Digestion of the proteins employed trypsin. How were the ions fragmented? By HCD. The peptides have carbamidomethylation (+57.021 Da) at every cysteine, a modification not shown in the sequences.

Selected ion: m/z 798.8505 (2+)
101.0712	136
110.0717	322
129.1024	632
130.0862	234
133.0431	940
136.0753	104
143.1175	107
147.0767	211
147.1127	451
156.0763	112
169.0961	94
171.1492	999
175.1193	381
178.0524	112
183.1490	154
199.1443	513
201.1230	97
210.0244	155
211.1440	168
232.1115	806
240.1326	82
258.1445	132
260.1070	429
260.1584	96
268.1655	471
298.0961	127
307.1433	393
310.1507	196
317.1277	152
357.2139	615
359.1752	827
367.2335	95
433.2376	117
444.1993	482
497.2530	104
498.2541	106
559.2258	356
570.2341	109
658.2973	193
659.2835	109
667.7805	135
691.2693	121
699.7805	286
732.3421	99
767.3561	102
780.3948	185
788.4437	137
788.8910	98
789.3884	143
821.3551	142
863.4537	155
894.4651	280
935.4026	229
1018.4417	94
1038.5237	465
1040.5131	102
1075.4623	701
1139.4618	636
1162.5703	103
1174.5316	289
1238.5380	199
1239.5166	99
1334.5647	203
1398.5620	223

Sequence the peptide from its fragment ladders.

At charge 2+, a precursor m/z of 798.8505 gives a neutral mass of 1595.686 Da.

y series from the C-terminal end, starting value H2O + H+ (19.018):
y1 147.1127: +128.0949 = K
y2 307.1433: +160.0306 = C(+57.02)
y3 444.1993: +137.0560 = H
y4 559.2258: +115.0265 = D
y5 658.2973: +99.0715 = V
y6 821.3551: +163.0578 = Y
y7 935.4026: +114.0475 = N
y9 1139.4618: +204.0592 = a gap, perhaps G + M(+15.99)
y10 1238.5380: +99.0762 = V
y11 1398.5620: +160.0240 = C(+57.02)
Last y -> MH+ (whole peptide): 198.13 = perhaps V + V

Here is the b series, read from the N-terminus and starting from a proton (1.007):
b2 199.1443: +198.1370 = perhaps V + V
b3 359.1752: +160.0309 = C(+57.02)

What the steps support is (198.1370 Da)CV(204.0592 Da)NYVDHCK; they leave the rest open.

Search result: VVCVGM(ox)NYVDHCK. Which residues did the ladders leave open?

The gap of 198.1370 is VV, calculated 198.137.
The gap of 204.0592 is GM(ox), calculated 204.057.
The peptide's calculated mass is 1595.689 Da.

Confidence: 99%
Identified fragments:
| m/z | ion |
|---|---|
| 171.1492 | a2+ |
| 133.0431 | imm. C(cam) |
| 359.1752 | b3+ |
| 232.1115 | int VC-CO |
| 1075.4623 | y9-CH4SO+ |
| 1139.4618 | y9+ |
| 129.1024 | y1-H2O+ |
| 199.1443 | b2+ |
| 444.1993 | y3+ |
| 147.1127 | y1+ |
| 260.1070 | int VC |
| 307.1433 | y2+ |
| 559.2258 | y4+ |
| 110.0717 | imm. H |
| 1174.5316 | y10-CH4SO+ |
| 699.7805 | y11++ |
| 130.0862 | y1-NH3+ |
| 935.4026 | y7+ |
| 1398.5620 | y11+ |
| 1334.5647 | y11-CH4SO+ |
| 1238.5380 | y10+ |
| 658.2973 | y5+ |
| 317.1277 | int CVG |
| 821.3551 | y6+ |
| 667.7805 | y11-CH4SO++ |
| 298.0961 | int HC |
| 691.2693 | y11-NH3++ |
| 570.2341 | y9++ |
| 136.0753 | imm. Y |
| 497.2530 | b5-H2O+ |
| 1018.4417 | y8-CH4SO+ |